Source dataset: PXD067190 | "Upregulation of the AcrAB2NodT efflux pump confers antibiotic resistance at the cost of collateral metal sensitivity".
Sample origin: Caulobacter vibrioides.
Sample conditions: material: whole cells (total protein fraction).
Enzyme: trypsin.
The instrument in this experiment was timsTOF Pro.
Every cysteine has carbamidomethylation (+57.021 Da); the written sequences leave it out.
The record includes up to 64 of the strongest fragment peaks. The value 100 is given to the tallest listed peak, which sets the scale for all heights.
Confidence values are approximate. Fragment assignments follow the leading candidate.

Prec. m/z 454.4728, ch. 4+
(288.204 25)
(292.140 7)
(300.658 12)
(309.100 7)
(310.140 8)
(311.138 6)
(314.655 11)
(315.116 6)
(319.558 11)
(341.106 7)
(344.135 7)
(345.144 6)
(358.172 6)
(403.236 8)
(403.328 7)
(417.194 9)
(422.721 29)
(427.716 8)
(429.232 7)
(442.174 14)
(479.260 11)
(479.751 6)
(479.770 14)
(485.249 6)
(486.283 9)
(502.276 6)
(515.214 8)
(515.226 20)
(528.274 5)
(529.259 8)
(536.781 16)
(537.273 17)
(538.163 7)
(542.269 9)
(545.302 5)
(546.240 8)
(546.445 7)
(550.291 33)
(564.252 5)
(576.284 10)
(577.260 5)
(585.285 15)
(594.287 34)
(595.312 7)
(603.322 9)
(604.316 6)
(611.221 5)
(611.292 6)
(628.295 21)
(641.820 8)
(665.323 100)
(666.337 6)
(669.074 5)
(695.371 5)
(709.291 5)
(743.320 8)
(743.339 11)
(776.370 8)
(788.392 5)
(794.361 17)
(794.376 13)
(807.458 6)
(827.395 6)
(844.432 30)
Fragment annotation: y4+ = 502.276, y7+ +DNL = 844.432, y7++ = 422.721, y8++ +I = 479.260, y9++ +D = 536.781, y10++ +D = 594.287, b5+ = 515.226, b6+ +I = 628.295, b6++ = 314.655, b7+ +D = 743.339, y4-NH3+ = 485.249, y7-NH3+ = 827.395, y9-NH3++ = 528.274, y10-H2O++ = 585.285, y11-H2O++ = 641.820, b3-H2O+ = 311.138
Peptide candidates: {"DGRGEIDDIDNLGNRR": "strong"}
Formula: C71H119N27O29
Monoisotopic mass: 1813.8667 Da
Intensity explained: 31%
Bond coverage: 6 of 15
From protein: DNA-directed RNA polymerase subunit beta (rpoB, Q9AAU2)
Position in protein: 445-460
Species: Caulobacter vibrioides
Observed mass: 1813.862 Da
Residues whose order the peaks leave open: D1-E5, D10-L12, G13-R16